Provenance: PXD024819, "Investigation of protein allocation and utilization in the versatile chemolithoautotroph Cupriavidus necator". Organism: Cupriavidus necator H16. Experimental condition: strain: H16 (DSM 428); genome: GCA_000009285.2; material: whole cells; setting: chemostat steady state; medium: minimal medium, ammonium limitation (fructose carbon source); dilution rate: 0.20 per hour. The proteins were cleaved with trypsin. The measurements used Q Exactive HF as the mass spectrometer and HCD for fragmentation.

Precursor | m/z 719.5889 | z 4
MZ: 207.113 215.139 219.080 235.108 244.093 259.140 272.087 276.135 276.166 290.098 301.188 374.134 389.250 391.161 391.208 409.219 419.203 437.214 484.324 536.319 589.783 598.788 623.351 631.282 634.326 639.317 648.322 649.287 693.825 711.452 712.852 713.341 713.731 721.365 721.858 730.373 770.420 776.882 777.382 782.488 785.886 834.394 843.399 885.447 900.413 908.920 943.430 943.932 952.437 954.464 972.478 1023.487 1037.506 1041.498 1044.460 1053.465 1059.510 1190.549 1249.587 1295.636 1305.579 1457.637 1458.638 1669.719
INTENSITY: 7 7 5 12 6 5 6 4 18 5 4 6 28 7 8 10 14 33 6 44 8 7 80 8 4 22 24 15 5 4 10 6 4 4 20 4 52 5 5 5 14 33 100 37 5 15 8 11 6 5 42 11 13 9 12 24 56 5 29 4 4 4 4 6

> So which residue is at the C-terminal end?
R, arginine.

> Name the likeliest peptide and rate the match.
EGIHPN(deam)YREVVFQDMSSDFSFITR (0.98)

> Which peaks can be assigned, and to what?
843.399 b14^2+; 623.351 y5; 1059.510 y9; 770.420 y6; 536.319 y4; 972.478 y8; 885.447 y7; 437.214 b4; 834.394 b14-H2O^2+; 389.250 y3; 1053.465 b18^2+; 648.322 b11^2+; 639.317 b11-H2O^2+; 721.858 b12^2+; 276.166 y2; 908.920 b15^2+; 785.886 b13^2+; 419.203 b4-H2O; 235.108 internal-FS; 1044.460 b18-H2O^2+; 943.932 b16-H2O^2+ isotope; 1023.487 y17-H2O^2+; 712.852 b12-H2O^2+; 409.219 a4; 1041.498 y9-H2O; 943.430 b16-H2O^2+; 589.783 b10-H2O^2+; 631.282 b6-H2O; 598.788 b10^2+; 207.113 internal-FS-CO; 391.161 internal-FQD; 215.139 internal-IT; 272.087 internal-SSD-H2O; 244.093 internal-QD; 713.341 b12-NH3^2+; 952.437 b16^2+; 219.080 internal-MS; 777.382 b13-H2O^2+ isotope; 259.140 y2-NH3; 1190.549 y10; 290.098 internal-SSD; 776.882 b13-H2O^2+; 900.413 b15-NH3^2+; 276.135 internal-FQ; 1305.579 y11; 1295.636 b11

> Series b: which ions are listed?
b4, b10, b11, b12, b13, b14, b15, b16 and b18.

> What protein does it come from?
Large ribosomal subunit protein bL31B (rpmE2, Q0K929), residues 3 to 26.

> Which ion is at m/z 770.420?
The identity of the m/z 770.420 peak is y6: the last 6 residues (FSFITR), charge 1+.

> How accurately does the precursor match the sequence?
The mass error is -0.6 ppm, as the calculated m/z is 719.5893.